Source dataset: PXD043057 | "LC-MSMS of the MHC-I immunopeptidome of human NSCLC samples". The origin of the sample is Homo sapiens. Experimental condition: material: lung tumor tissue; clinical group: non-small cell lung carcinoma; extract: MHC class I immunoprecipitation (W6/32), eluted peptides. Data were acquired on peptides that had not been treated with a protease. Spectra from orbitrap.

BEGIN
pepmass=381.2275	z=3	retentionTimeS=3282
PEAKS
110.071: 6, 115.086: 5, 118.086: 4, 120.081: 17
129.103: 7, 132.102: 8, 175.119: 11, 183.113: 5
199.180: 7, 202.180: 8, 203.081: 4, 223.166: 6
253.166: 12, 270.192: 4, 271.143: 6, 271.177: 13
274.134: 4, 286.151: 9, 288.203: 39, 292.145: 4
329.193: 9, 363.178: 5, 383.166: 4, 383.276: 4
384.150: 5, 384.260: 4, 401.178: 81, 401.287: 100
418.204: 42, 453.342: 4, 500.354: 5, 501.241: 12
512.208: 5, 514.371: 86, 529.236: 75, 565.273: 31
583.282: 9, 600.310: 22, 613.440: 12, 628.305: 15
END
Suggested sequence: REDQVILRL, probability 0.99
PTMs: none; Elemental formula: C49H88N16O15; Monoisotopic mass: 1140.6615 Da; Precursor error: -0.7 ppm; Bonds covered: 8 of 8; From protein: Epithelial splicing regulatory protein 2 (ESRP2, Q9H6T0); Residues: 354-362; Order not fixed by the main ion series: none
Peak identities: y1 132.102; y2-H2O 270.192; y2-NH3 271.177; b2 286.151; y2 288.203; y8+++ 329.193; b3-H2O 383.166; y3-H2O 383.276; b3-NH3 384.150; y3-NH3 384.260; b3 401.178; y3 401.287; a4 501.241; b4-NH3 512.208; y4 514.371; b4 529.236; a5 600.310; y5 613.440; b5 628.305